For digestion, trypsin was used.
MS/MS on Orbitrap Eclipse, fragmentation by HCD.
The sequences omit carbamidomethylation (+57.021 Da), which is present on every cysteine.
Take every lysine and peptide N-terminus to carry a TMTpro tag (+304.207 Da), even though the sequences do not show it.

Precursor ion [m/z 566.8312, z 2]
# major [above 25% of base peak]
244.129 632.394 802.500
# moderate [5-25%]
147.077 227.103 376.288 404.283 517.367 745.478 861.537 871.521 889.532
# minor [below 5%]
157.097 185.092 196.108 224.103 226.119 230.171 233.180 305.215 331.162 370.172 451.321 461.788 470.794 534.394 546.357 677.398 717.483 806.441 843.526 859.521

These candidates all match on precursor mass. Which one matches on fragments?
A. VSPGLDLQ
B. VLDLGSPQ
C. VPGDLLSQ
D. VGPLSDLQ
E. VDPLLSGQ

B. Matched fragment ions of the b and y series: 2 for A, 9 for B, 2 for C, 2 for D and 2 for E.

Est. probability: 99%
Marked peaks:
y2: 244.129
b3: 632.394
b5: 802.500
y1: 147.077
b1: 404.283
b6: 889.532
a6: 861.537
b4: 745.478
b6-H2O: 871.521
b2: 517.367
a1: 376.288
y2-NH3: 227.103
whole tag: 305.215
y3: 331.162
a4: 717.483
y4-H2O: 370.172
y2-H2O: 226.119
internal SP: 185.092
internal SP-CO: 157.097